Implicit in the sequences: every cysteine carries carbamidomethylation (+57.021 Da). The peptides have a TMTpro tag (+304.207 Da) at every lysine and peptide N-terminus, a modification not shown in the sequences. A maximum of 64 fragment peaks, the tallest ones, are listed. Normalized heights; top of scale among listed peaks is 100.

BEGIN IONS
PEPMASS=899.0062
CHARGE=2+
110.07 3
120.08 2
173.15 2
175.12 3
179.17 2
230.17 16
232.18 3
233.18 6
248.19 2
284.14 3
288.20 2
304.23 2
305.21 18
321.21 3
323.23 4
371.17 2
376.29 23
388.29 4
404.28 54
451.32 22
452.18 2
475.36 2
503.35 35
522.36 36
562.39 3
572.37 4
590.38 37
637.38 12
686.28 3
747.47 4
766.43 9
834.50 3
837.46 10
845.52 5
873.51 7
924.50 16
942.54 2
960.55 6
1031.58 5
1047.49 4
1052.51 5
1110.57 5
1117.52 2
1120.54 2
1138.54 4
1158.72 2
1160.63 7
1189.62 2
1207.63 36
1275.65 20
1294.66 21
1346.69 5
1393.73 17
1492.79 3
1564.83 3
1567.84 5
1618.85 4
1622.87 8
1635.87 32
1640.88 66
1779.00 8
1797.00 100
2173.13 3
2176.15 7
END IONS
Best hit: VVSPWSAEDAK - secure
Molecular formula: C69[13C]14H131N15[15N]4O24
Theoretical neutral mass: 1795.9965 Da
Error: +0.7 ppm
Share of listed intensity explained: 71%
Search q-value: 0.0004
Taxon: Python bivittatus
Order not shown by the fragments: none
Peak labels: int PW 284.14, cleaved tag 305.21, int SPW 371.17, a_1 376.29, b_1 404.28, y_1 451.32, a_2 475.36, b_2 503.35, y_2 522.36, a_3 562.39, b_3-H2O 572.37, b_3 590.38, y_3 637.38, int PWSAED 686.28, y_4 766.43, y_5 837.46, a_5 845.52, b_5 873.51, y_6 924.50, b_6-H2O 942.54, b_6 960.55, b_7 1031.58, y_7 1110.57, b_8 1160.63, y_8-H2O 1189.62, y_8 1207.63, b_9 1275.65, y_9 1294.66, b_10 1346.69, y_10 1393.73, p 1797.00

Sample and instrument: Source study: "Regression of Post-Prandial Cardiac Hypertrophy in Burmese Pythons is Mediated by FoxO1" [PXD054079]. Source organism: Python bivittatus. Experimental condition: material: heart ventricle tissue; mixed: pooled feeding timepoints (TMT multiplex). enzyme=trypsin. Which instrument? Q Exactive HF-X. Processing: isotope clusters collapsed and converted to charge 1; other peaks left as measured.